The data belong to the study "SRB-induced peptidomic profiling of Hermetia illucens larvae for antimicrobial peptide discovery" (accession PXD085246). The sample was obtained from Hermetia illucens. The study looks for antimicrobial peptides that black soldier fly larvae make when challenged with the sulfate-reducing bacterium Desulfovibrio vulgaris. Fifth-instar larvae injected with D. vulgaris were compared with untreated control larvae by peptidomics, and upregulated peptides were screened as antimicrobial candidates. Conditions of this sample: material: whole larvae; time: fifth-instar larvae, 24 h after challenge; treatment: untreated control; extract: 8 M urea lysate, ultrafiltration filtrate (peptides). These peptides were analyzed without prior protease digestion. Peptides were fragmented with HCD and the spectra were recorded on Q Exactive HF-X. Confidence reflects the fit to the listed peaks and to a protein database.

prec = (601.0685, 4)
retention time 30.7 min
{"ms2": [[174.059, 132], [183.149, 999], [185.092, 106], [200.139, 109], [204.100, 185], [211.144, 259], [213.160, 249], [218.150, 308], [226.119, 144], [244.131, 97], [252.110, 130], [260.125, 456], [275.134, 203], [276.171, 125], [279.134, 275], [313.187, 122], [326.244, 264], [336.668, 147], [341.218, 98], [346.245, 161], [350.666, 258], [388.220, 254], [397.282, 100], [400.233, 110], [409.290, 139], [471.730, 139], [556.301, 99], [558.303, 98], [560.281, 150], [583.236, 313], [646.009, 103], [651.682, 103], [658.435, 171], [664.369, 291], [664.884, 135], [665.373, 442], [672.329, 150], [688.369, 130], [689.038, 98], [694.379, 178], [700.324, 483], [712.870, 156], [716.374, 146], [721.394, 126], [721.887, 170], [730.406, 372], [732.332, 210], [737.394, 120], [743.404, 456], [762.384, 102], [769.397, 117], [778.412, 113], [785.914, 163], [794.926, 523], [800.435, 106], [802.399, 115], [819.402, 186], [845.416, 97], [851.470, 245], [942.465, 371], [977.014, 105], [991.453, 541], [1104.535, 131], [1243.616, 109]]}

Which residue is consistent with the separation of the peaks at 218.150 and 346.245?
The spacing of 128.095 matches lysine (K), whose residue mass is 128.095.

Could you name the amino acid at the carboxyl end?
The residue is lysine (K).

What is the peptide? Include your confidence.
  (+42.01)-MFKNHLEMIGRNETPSKKAK | 99%

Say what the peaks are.
- b1, 174.059
- y2-H2O, 200.139
- y2, 218.150
- int(PSK), 313.187
- y3, 346.245
- b5++, 350.666
- b7++, 471.730
- y17+++, 651.682
- y12++, 664.884
- a5, 672.329
- y18+++, 694.379
- b5, 700.324
- y13-H2O++, 721.394
- y13-NH3++, 721.887
- y13++, 730.406
- y19+++, 743.404
- y14-H2O++, 785.914
- y14++, 794.926
- y15++, 851.470
- y17++, 977.014

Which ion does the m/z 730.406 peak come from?
m/z 730.406 is y13++: the last 13 residues (MIGRNETPSKKAK), charge 2+.

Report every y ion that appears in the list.
y2, y3, y12, y13, y14, y15, y17, y18 and y19.

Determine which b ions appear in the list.
b1, b5 and b7.

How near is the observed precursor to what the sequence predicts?
Calculated m/z: 601.0674; error: +1.8 ppm.